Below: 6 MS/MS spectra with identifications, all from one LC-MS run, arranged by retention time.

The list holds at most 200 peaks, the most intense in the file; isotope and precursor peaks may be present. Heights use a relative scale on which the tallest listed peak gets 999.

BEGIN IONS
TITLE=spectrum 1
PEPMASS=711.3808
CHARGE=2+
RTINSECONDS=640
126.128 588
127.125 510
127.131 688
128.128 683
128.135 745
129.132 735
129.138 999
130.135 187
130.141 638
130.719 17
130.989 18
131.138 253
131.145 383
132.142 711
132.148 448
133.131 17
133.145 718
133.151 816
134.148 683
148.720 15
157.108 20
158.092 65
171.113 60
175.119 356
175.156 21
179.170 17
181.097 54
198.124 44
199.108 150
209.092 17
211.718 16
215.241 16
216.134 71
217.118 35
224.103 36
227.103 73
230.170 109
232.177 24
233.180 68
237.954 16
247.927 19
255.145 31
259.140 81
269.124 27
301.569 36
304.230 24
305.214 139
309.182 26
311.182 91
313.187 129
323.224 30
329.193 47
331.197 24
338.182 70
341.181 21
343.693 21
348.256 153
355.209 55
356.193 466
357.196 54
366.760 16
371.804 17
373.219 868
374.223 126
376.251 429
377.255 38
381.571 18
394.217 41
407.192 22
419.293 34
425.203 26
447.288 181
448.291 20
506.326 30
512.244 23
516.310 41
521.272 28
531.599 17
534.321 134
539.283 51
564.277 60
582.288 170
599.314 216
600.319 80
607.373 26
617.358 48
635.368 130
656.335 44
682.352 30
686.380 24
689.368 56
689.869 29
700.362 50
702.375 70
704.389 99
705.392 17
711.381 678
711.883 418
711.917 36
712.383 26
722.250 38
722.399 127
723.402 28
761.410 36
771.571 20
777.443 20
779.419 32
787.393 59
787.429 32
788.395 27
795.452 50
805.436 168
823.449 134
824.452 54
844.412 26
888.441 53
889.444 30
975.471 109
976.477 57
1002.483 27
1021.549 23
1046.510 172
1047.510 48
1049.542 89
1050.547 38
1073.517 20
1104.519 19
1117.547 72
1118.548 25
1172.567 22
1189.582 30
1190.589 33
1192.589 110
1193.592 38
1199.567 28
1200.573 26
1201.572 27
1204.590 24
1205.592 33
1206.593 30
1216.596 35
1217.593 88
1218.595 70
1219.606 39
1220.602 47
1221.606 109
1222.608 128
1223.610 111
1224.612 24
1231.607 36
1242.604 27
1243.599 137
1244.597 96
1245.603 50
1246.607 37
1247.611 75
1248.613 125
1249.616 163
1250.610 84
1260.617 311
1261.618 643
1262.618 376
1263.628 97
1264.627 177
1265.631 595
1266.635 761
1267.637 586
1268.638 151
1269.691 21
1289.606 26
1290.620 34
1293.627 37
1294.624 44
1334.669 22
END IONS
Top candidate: [+304.2071]-AASTSTPEPTR [secure, 99%]
Molecular formula: C53[13C]7H101N15[15N]2O22
Species: Rattus norvegicus
Measured neutral mass: 1420.747 Da
Annotated peaks:
m/z 175.119: y1
m/z 373.219: y3
m/z 599.314: y5
m/z 700.362: y6
m/z 787.393: y7
m/z 888.441: y8
m/z 975.471: y9
m/z 1046.510: y10
m/z 376.251: b1
m/z 447.288: b2
m/z 534.321: b3
m/z 635.368: b4
m/z 722.399: b5
m/z 823.449: b6
m/z 1049.542: b8
m/z 157.108: y1-H2O
m/z 158.092: y1-NH3
m/z 259.140: y2-NH3
m/z 355.209: y3-H2O
m/z 356.193: y3-NH3
m/z 582.288: y5-NH3
m/z 682.352: y6-H2O
m/z 516.310: b3-H2O
m/z 617.358: b4-H2O
m/z 704.389: b5-H2O
m/z 805.436: b6-H2O
m/z 348.256: a1
m/z 419.293: a2
m/z 506.326: a3
m/z 607.373: a4
m/z 795.452: a6
m/z 1021.549: a8
m/z 702.375: p-H2O(2+)
m/z 711.381: p(2+)
m/z 171.113: int(TP-CO)
m/z 181.097: int(TP-H2O)
m/z 199.108: int(TP)
m/z 209.092: int(PE-H2O)
m/z 227.103: int(PE)
m/z 425.203: int(TPEP)
m/z 305.214: intact tag
m/z 126.128: tag reporter
m/z 127.125: tag reporter
m/z 127.131: tag reporter
m/z 128.128: tag reporter
m/z 128.135: tag reporter
m/z 129.132: tag reporter
m/z 129.138: tag reporter
m/z 130.135: tag reporter
m/z 130.141: tag reporter
m/z 131.138: tag reporter
m/z 131.145: tag reporter
m/z 132.142: tag reporter
m/z 132.148: tag reporter
m/z 133.145: tag reporter
m/z 133.151: tag reporter
m/z 134.148: tag reporter
m/z 357.196: y3-NH3 M+1
m/z 374.223: y3 M+1
m/z 377.255: b1 M+1
m/z 448.291: b2 M+1
m/z 600.319: y5 M+1
m/z 705.392: b5-H2O M+1
m/z 711.883: p(2+) M+1
m/z 712.383: p(2+) M+2
m/z 723.402: b5 M+1
m/z 788.395: y7 M+1
m/z 824.452: b6 M+1
m/z 889.444: y8 M+1
m/z 976.477: y9 M+1
m/z 1047.510: y10 M+1
m/z 1050.547: b8 M+1

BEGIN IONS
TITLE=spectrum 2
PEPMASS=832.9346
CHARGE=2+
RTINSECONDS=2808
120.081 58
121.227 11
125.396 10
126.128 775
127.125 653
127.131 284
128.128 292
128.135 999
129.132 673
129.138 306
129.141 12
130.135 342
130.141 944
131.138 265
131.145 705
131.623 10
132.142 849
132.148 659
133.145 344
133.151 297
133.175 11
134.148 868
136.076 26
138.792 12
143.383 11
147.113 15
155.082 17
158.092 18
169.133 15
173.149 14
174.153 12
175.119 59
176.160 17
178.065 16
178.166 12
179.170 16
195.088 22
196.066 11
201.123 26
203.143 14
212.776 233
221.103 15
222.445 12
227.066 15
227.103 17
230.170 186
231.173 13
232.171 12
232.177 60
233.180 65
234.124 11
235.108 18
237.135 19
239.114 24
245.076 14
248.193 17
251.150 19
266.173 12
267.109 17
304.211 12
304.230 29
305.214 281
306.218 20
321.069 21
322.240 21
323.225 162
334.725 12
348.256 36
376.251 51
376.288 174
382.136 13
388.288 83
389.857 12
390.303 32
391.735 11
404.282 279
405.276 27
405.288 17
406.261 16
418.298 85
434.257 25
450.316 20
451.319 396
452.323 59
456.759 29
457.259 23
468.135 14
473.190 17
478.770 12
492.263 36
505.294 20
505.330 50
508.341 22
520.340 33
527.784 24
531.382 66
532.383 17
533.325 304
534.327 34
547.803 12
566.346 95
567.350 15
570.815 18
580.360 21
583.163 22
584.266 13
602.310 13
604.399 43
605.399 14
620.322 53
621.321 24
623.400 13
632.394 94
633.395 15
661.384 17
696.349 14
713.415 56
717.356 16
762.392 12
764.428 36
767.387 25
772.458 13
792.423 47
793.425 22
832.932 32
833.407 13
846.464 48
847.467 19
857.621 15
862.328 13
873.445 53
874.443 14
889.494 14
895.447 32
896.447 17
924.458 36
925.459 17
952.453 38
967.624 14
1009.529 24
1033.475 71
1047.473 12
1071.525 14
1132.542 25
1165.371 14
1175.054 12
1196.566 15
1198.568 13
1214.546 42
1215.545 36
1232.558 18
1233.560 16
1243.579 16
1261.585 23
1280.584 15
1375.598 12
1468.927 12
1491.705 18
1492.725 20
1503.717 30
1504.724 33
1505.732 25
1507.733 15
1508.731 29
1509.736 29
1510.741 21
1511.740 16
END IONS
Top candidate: [+304.2071]-VEVC[+57.0215]C[+57.0215]FDK[+304.2071] [secure, 99%]
Molecular formula: C60[13C]14H119N13[15N]4O21S2
Species: Rattus norvegicus
Measured neutral mass: 1663.855 Da
Annotated peaks:
m/z 451.319: y1
m/z 566.346: y2
m/z 713.415: y3
m/z 873.445: y4
m/z 1033.475: y5
m/z 1132.542: y6
m/z 1261.585: y7
m/z 404.282: b1
m/z 533.325: b2
m/z 632.394: b3
m/z 792.423: b4
m/z 952.453: b5
m/z 1214.546: b7
m/z 1243.579: y7-H2O
m/z 376.288: a1
m/z 505.330: a2
m/z 604.399: a3
m/z 764.428: a4
m/z 924.458: a5
m/z 832.932: p(2+)
m/z 468.135: int(C[+57.0215]C[+57.0215]F)
m/z 583.163: int(C[+57.0215]C[+57.0215]FD)
m/z 120.081: imm. F
m/z 305.214: intact tag
m/z 126.128: tag reporter
m/z 127.125: tag reporter
m/z 127.131: tag reporter
m/z 128.128: tag reporter
m/z 128.135: tag reporter
m/z 129.132: tag reporter
m/z 129.138: tag reporter
m/z 129.141: tag reporter
m/z 130.135: tag reporter
m/z 130.141: tag reporter
m/z 131.138: tag reporter
m/z 131.145: tag reporter
m/z 132.142: tag reporter
m/z 132.148: tag reporter
m/z 133.145: tag reporter
m/z 133.151: tag reporter
m/z 134.148: tag reporter
m/z 306.218: intact tag M+1
m/z 405.288: b1 M+1
m/z 452.323: y1 M+1
m/z 534.327: b2 M+1
m/z 567.350: y2 M+1
m/z 605.399: a3 M+1
m/z 633.395: b3 M+1
m/z 793.425: b4 M+1
m/z 874.443: y4 M+1
m/z 925.459: a5 M+1
m/z 1215.545: b7 M+1

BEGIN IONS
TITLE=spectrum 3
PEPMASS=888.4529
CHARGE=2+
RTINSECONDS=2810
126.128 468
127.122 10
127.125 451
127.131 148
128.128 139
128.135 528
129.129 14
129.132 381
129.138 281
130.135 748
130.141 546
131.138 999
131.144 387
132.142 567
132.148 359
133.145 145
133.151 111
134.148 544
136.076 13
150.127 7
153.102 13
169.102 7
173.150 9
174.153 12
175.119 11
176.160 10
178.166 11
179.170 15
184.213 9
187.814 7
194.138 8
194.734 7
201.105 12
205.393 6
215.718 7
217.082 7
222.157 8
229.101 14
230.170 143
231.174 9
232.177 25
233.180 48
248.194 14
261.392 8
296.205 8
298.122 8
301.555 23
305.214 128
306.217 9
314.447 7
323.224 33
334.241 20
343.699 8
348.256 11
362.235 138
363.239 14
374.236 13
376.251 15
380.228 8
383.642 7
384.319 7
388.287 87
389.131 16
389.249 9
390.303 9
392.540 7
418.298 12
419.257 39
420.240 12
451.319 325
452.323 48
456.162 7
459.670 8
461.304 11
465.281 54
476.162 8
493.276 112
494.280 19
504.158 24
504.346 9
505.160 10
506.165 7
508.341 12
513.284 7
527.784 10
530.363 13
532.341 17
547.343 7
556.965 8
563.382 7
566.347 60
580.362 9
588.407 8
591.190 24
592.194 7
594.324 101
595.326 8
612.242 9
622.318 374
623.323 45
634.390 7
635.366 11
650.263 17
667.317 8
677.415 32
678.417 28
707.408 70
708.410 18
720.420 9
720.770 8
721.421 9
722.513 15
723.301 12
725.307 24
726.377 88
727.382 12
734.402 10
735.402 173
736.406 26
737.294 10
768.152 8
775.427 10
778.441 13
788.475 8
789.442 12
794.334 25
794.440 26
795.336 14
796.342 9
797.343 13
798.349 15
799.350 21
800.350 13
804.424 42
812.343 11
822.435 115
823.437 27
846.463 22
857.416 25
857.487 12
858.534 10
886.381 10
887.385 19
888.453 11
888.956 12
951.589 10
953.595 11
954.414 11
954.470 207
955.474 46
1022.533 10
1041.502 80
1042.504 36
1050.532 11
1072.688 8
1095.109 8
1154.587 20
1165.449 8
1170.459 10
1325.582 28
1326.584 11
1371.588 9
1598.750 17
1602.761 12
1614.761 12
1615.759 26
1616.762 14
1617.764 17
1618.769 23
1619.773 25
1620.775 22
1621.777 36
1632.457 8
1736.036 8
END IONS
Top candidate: [+304.2071]-GMEISPMC[+57.0215]DK[+304.2071] [secure, 99%]
Molecular formula: C62[13C]14H128N14[15N]4O23S3
Measured neutral mass: 1774.891 Da
Annotated peaks:
m/z 451.319: y1
m/z 566.347: y2
m/z 726.377: y3
m/z 857.416: y4
m/z 954.470: y5
m/z 1041.502: y6
m/z 1154.587: y7
m/z 362.235: b1
m/z 493.276: b2
m/z 622.318: b3
m/z 735.402: b4
m/z 822.435: b5
m/z 1050.532: b7
m/z 1325.582: b9
m/z 804.424: b5-H2O
m/z 334.241: a1
m/z 465.281: a2
m/z 594.324: a3
m/z 707.408: a4
m/z 794.440: a5
m/z 1022.533: a7
m/z 888.453: p(2+)
m/z 201.105: int(PM-CO)
m/z 229.101: int(PM)
m/z 389.131: int(PMC[+57.0215])
m/z 476.162: int(SPMC[+57.0215])
m/z 504.158: int(PMC[+57.0215]D)
m/z 305.214: intact tag
m/z 126.128: tag reporter
m/z 127.122: tag reporter
m/z 127.125: tag reporter
m/z 127.131: tag reporter
m/z 128.128: tag reporter
m/z 128.135: tag reporter
m/z 129.129: tag reporter
m/z 129.132: tag reporter
m/z 129.138: tag reporter
m/z 130.135: tag reporter
m/z 130.141: tag reporter
m/z 131.138: tag reporter
m/z 131.144: tag reporter
m/z 132.142: tag reporter
m/z 132.148: tag reporter
m/z 133.145: tag reporter
m/z 133.151: tag reporter
m/z 134.148: tag reporter
m/z 306.217: intact tag M+1
m/z 363.239: b1 M+1
m/z 452.323: y1 M+1
m/z 494.280: b2 M+1
m/z 505.160: int(PMC[+57.0215]D) M+1
m/z 595.326: a3 M+1
m/z 623.323: b3 M+1
m/z 708.410: a4 M+1
m/z 727.382: y3 M+1
m/z 736.406: b4 M+1
m/z 823.437: b5 M+1
m/z 888.956: p(2+) M+1
m/z 955.474: y5 M+1
m/z 1042.504: y6 M+1
m/z 1326.584: b9 M+1

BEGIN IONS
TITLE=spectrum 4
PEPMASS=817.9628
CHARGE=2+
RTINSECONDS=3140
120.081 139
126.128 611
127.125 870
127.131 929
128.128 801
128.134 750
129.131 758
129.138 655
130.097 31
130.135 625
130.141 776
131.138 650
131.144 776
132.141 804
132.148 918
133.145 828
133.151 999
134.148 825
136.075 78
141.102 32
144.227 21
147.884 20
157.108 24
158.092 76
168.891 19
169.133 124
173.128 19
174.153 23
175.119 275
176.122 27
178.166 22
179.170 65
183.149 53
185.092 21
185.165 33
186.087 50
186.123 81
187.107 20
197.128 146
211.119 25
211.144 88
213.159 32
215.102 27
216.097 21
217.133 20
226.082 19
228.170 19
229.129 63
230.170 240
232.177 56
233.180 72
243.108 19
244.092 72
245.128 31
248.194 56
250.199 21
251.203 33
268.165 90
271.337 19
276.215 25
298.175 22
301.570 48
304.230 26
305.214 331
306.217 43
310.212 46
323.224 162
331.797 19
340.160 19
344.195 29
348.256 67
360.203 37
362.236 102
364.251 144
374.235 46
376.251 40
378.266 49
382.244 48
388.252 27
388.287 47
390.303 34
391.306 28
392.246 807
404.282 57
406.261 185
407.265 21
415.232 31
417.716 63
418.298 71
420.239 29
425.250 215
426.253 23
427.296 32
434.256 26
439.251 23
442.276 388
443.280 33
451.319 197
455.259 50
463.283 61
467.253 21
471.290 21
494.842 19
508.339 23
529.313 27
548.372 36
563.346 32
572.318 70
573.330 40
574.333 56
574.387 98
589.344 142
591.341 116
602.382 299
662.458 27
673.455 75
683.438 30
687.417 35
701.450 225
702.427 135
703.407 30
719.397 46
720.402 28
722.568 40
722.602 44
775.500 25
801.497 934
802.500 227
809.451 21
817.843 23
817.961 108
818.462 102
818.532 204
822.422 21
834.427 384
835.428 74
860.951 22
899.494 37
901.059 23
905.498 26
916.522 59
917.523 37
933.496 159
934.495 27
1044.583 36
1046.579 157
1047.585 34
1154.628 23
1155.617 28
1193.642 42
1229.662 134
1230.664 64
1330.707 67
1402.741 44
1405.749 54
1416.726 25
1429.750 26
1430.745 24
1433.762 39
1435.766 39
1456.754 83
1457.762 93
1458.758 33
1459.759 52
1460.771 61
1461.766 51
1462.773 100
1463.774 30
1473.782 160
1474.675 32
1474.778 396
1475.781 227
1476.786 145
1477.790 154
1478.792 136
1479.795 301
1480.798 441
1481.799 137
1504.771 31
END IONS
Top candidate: [+304.2071]-TGQQDVLFPVAR [secure, 99%]
Molecular formula: C67[13C]7H120N18[15N]2O21
Species: Rattus norvegicus
Measured neutral mass: 1633.911 Da
Annotated peaks:
m/z 175.119: y1
m/z 442.276: y4
m/z 589.344: y5
m/z 702.427: y6
m/z 801.497: y7
m/z 916.522: y8
m/z 1044.583: y9
m/z 1229.662: y11
m/z 406.261: b1
m/z 463.283: b2
m/z 591.341: b3
m/z 719.397: b4
m/z 834.427: b5
m/z 933.496: b6
m/z 1046.579: b7
m/z 1193.642: b8
m/z 157.108: y1-H2O
m/z 158.092: y1-NH3
m/z 229.129: y2-NH3
m/z 425.250: y4-NH3
m/z 572.318: y5-NH3
m/z 899.494: y8-NH3
m/z 1154.628: y10-H2O
m/z 1155.617: y10-NH3
m/z 573.330: b3-H2O
m/z 378.266: a1
m/z 563.346: a3
m/z 905.498: a6
m/z 809.451: p-NH3(2+)
m/z 817.961: p(2+)
m/z 268.165: int(PVA)
m/z 344.195: int(FPV)
m/z 415.232: int(FPVA)
m/z 120.081: imm. F
m/z 305.214: intact tag
m/z 126.128: tag reporter
m/z 127.125: tag reporter
m/z 127.131: tag reporter
m/z 128.128: tag reporter
m/z 128.134: tag reporter
m/z 129.131: tag reporter
m/z 129.138: tag reporter
m/z 130.135: tag reporter
m/z 130.141: tag reporter
m/z 131.138: tag reporter
m/z 131.144: tag reporter
m/z 132.141: tag reporter
m/z 132.148: tag reporter
m/z 133.145: tag reporter
m/z 133.151: tag reporter
m/z 134.148: tag reporter
m/z 176.122: y1 M+1
m/z 306.217: intact tag M+1
m/z 407.265: b1 M+1
m/z 426.253: y4-NH3 M+1
m/z 443.280: y4 M+1
m/z 720.402: b4 M+1
m/z 802.500: y7 M+1
m/z 818.462: p(2+) M+1
m/z 835.428: b5 M+1
m/z 917.523: y8 M+1
m/z 934.495: b6 M+1
m/z 1047.585: b7 M+1
m/z 1230.664: y11 M+1

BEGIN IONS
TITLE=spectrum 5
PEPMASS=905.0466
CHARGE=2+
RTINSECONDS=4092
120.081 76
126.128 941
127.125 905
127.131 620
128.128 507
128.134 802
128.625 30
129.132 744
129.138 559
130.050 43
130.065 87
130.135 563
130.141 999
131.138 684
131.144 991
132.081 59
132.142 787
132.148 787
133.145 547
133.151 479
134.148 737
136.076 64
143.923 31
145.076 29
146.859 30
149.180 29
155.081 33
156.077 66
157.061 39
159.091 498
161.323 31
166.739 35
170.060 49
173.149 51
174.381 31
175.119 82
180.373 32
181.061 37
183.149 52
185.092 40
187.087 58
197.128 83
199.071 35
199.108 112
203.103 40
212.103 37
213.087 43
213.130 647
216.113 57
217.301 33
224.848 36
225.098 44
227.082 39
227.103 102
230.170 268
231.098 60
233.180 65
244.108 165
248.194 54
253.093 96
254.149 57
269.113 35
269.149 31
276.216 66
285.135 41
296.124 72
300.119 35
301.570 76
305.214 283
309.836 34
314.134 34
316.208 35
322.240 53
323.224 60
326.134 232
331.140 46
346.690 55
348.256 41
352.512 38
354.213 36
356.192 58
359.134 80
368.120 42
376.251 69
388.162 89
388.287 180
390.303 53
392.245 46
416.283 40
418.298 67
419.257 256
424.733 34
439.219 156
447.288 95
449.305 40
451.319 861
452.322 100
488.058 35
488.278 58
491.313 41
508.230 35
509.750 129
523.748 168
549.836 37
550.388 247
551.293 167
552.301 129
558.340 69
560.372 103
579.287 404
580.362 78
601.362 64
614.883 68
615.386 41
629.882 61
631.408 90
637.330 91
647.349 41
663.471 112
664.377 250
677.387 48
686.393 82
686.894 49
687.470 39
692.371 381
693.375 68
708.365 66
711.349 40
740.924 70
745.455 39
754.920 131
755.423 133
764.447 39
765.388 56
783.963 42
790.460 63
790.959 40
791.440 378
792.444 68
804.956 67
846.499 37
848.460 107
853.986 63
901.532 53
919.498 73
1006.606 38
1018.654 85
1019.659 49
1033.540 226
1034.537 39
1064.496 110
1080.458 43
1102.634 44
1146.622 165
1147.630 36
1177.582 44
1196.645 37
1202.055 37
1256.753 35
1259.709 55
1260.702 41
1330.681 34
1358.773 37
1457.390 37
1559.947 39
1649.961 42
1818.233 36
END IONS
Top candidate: [+304.2071]-NC[+57.0215]LVGANLLVK[+304.2071] [secure, 99%]
Molecular formula: C68[13C]14H143N17[15N]4O21S
Species: Rattus norvegicus
Measured neutral mass: 1808.079 Da
Annotated peaks:
m/z 451.319: y1
m/z 550.388: y2
m/z 663.471: y3
m/z 1018.654: y7
m/z 419.257: b1
m/z 579.287: b2
m/z 692.371: b3
m/z 791.440: b4
m/z 848.460: b5
m/z 919.498: b6
m/z 1033.540: b7
m/z 1146.622: b8
m/z 1259.709: b9
m/z 1358.773: b10
m/z 551.293: a2
m/z 664.377: a3
m/z 356.192: int(GANL)
m/z 305.214: intact tag
m/z 126.128: tag reporter
m/z 127.125: tag reporter
m/z 127.131: tag reporter
m/z 128.128: tag reporter
m/z 128.134: tag reporter
m/z 129.132: tag reporter
m/z 129.138: tag reporter
m/z 130.135: tag reporter
m/z 130.141: tag reporter
m/z 131.138: tag reporter
m/z 131.144: tag reporter
m/z 132.142: tag reporter
m/z 132.148: tag reporter
m/z 133.145: tag reporter
m/z 133.151: tag reporter
m/z 134.148: tag reporter
m/z 452.322: y1 M+1
m/z 693.375: b3 M+1
m/z 792.444: b4 M+1
m/z 1019.659: y7 M+1
m/z 1034.537: b7 M+1
m/z 1147.630: b8 M+1
m/z 1260.702: b9 M+1

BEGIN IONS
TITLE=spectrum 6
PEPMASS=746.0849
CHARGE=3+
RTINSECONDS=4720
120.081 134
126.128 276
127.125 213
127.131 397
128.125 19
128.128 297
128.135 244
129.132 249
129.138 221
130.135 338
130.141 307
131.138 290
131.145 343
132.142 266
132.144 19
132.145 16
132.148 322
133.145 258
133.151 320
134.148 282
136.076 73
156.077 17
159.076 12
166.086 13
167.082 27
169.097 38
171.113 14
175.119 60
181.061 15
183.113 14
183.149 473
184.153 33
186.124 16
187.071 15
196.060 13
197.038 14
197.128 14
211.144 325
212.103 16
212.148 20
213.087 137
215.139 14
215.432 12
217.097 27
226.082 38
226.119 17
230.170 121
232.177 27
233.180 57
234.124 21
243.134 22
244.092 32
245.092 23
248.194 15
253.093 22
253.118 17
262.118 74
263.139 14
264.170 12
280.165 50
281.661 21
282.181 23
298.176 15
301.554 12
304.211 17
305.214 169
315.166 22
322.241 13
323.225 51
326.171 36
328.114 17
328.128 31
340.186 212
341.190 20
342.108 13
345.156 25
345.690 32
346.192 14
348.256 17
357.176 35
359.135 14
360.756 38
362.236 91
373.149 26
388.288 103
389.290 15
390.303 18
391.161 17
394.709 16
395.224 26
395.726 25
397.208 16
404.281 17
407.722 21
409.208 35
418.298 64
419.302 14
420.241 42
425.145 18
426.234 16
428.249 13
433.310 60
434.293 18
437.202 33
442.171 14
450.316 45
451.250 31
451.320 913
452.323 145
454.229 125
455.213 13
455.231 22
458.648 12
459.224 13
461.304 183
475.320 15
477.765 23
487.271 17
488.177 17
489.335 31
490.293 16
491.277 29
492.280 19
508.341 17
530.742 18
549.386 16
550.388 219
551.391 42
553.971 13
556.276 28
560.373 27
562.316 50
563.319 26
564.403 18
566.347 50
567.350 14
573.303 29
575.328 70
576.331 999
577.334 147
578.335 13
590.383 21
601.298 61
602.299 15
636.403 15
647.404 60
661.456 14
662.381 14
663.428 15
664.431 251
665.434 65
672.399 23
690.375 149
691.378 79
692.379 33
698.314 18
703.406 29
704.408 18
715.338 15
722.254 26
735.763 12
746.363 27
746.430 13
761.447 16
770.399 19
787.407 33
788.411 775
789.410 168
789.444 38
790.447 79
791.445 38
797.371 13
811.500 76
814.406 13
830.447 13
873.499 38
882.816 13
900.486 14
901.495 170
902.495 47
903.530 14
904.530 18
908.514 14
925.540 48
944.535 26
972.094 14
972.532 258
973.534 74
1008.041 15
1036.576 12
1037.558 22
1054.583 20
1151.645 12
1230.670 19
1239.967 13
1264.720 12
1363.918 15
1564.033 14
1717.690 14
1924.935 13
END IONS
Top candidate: [+304.2071]-GVDPDLAPLENFNVK[+304.2071] [secure, 99%]
Molecular formula: C89[13C]14H164N20[15N]4O30
Species: Rattus norvegicus
Measured neutral mass: 2235.233 Da
Annotated peaks:
m/z 451.320: y1
m/z 550.388: y2
m/z 664.431: y3
m/z 811.500: y4
m/z 925.540: y5
m/z 1054.583: y6
m/z 1264.720: y8
m/z 362.236: b1
m/z 461.304: b2
m/z 576.331: b3
m/z 788.411: b5
m/z 901.495: b6
m/z 972.532: b7
m/z 434.293: y1-NH3
m/z 647.404: y3-NH3
m/z 908.514: y5-NH3
m/z 1036.576: y6-H2O
m/z 1037.558: y6-NH3
m/z 575.328: y7-H2O(2+)
m/z 770.399: b5-H2O
m/z 433.310: a2
m/z 873.499: a6
m/z 944.535: a7
m/z 169.097: int(AP)
m/z 183.149: int(PL-CO)
m/z 211.144: int(PL)
m/z 213.087: int(DP)
m/z 215.139: int(LE-CO)
m/z 226.082: int(EN-H2O)
m/z 234.124: int(NF-CO)
m/z 243.134: int(LE)
m/z 244.092: int(EN)
m/z 262.118: int(NF)
m/z 282.181: int(LAP)
m/z 326.171: int(PDL)
m/z 328.114: int(DPD)
m/z 340.186: int(PLE)
m/z 357.176: int(LEN)
m/z 373.149: int(ENF-H2O)
m/z 391.161: int(ENF)
m/z 397.208: int(PDLA)
m/z 454.229: int(PLEN)
m/z 601.298: int(PLENF)
m/z 715.338: int(PLENFN)
m/z 120.081: imm. F
m/z 305.214: intact tag
m/z 126.128: tag reporter
m/z 127.125: tag reporter
m/z 127.131: tag reporter
m/z 128.125: tag reporter
m/z 128.128: tag reporter
m/z 128.135: tag reporter
m/z 129.132: tag reporter
m/z 129.138: tag reporter
m/z 130.135: tag reporter
m/z 130.141: tag reporter
m/z 131.138: tag reporter
m/z 131.145: tag reporter
m/z 132.142: tag reporter
m/z 132.144: tag reporter
m/z 132.145: tag reporter
m/z 132.148: tag reporter
m/z 133.145: tag reporter
m/z 133.151: tag reporter
m/z 134.148: tag reporter
m/z 184.153: int(PL-CO) M+1
m/z 212.148: int(PL) M+1
m/z 341.190: int(PLE) M+1
m/z 452.323: y1 M+1
m/z 455.231: int(PLEN) M+1
m/z 551.391: y2 M+1
m/z 577.334: b3 M+1
m/z 578.335: b3 M+2
m/z 602.299: int(PLENF) M+1
m/z 665.434: y3 M+1
m/z 789.410: b5 M+1
m/z 902.495: b6 M+1
m/z 973.534: b7 M+1
Likely co-fragmented peptide: [+304.2071]-DAAQVILSAIDEHDK[+304.2071], 3+, precursor 745.08. Ions: b2 491.277, b3 562.316, y2 566.347, b4 690.375, y3 703.406, b5 789.444

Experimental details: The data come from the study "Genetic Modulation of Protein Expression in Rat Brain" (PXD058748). Species sampled: Rattus norvegicus. Proteins were proteolysed with trypsin. Acquired on Orbitrap Fusion with HCD.